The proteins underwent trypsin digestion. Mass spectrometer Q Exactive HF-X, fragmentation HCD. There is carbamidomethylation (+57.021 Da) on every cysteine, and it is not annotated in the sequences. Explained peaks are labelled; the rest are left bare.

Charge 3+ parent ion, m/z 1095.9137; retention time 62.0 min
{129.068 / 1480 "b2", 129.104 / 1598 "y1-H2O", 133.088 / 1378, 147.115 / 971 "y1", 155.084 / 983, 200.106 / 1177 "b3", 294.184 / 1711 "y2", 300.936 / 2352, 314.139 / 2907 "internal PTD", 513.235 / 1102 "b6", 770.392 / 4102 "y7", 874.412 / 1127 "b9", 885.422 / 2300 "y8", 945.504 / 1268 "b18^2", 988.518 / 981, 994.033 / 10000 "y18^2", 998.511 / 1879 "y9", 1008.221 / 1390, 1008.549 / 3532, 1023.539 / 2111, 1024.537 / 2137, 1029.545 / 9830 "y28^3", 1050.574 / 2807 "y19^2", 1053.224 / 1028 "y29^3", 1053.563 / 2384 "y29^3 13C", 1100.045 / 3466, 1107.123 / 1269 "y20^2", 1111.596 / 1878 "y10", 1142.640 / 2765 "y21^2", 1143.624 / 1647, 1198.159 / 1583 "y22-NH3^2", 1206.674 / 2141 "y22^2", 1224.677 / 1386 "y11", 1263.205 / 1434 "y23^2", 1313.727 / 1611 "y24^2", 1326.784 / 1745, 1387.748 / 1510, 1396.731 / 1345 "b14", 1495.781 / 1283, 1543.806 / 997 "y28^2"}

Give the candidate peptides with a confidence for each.
AGAPTDM[Oxidation]TIQALLPHLDKGDILIDGGNTFFK
Confidence in the match: 0.99